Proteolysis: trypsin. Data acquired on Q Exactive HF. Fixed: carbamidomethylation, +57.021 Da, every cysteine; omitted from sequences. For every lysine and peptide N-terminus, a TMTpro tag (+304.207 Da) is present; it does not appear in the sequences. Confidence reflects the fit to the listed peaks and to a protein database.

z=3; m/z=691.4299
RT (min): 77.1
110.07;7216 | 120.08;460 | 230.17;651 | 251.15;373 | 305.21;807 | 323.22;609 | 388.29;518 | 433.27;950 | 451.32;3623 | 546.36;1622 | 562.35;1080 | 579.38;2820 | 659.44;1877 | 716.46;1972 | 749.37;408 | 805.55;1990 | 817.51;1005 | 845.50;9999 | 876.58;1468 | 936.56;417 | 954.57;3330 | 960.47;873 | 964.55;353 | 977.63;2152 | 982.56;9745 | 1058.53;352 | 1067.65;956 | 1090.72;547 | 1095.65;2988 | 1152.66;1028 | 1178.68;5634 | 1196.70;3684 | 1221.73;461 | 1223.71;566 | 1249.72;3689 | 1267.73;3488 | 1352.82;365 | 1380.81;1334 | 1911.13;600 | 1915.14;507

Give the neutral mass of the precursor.
In daltons, 2071.268, from (m/z − 1.00728) × 3.

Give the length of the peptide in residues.
Number of residues: 13.

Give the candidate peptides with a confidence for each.
1. QLLGEHLTAILQK (prob. 99%)

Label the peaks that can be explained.
845.50 (b_5), 982.56 (b_6), 110.07 (immonium H), 1178.68 (b_8-H2O), 1249.72 (b_9-H2O), 1196.70 (b_8), 451.32 (y_1), 1267.73 (b_9), 954.57 (a_6), 1095.65 (b_7), 579.38 (y_2), 977.63 (y_6), 805.55 (y_4), 716.46 (b_4), 659.44 (b_3), 546.36 (b_2), 876.58 (y_5), 1380.81 (b_10), 562.35 (y_2-NH3), 817.51 (a_5), 1067.65 (a_7), 433.27 (b_1), 305.21 (whole tag), 1090.72 (y_7), 251.15 (internal HL), 1352.82 (a_10), 964.55 (b_6-H2O)

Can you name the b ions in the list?
b1, b2, b3, b4, b5, b6, b7, b8, b9 and b10.

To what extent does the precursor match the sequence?
A theoretical m/z of 691.4290 puts the error at +1.4 ppm.

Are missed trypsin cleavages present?
No missed cleavages.